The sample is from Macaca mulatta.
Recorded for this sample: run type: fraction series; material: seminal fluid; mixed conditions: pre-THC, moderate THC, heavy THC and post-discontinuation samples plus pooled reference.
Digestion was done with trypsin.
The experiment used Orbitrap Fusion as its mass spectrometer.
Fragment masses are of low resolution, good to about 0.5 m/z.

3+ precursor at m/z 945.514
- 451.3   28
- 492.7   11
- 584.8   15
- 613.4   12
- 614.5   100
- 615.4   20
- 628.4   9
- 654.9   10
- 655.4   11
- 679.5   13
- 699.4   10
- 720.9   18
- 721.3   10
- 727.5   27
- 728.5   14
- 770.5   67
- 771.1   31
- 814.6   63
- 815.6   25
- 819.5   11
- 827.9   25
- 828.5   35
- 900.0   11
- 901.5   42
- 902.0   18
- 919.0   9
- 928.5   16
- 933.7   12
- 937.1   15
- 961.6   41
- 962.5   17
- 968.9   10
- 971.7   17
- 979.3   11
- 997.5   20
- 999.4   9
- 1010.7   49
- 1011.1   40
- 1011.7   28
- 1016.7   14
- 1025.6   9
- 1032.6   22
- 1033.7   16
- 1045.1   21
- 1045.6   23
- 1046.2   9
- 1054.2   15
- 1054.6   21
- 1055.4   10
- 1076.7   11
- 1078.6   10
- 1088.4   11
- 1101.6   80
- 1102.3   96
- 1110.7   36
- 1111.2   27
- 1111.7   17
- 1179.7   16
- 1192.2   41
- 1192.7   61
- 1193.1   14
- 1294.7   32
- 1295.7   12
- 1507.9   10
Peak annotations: 451.3 y1 +K[TMTpro], 614.5 y2 +Y, 727.5 y3 +L, 814.6 y4 +S, 961.6 y5 +F, 1032.6 y6 +A, 1179.7 y7 +F, 1294.7 y8 +D, 1507.9 y10 +NV, 699.4 b4, 492.7 b7++ +DLG, 584.8 b9++ +LA, 628.4 b10++ +S, 720.9 b12++ +AN, 770.5 b13++ +V, 827.9 b14++ +D, 901.5 b15++ +F, 937.1 b16++ +A, 1054.2 b18++ +FS, 1110.7 b19++ +L, 1192.2 b20++ +Y, 654.9 b11-H2O++, 1045.1 b18-H2O++, 1101.6 b19-H2O++, 1010.7 y16++ or b17++, 615.4 y2 isotope, 728.5 y3 isotope, 815.6 y4 isotope, 962.5 y5 isotope, 1033.7 y6 isotope, 1295.7 y8 isotope
Leading candidate: [TMTpro]-GTHVDLGLASANVDFAFSLYK[TMTpro] isolated at M+1
Chance of being right: 0.90
PTMs: a TMTpro tag on the N-terminus and a TMTpro tag on K21
Theoretical neutral mass: 2832.5307 Da
Backbone bonds with an ion: 14 of 20
Stretches of unproven order: G1-V4, D5-G7, L8-A9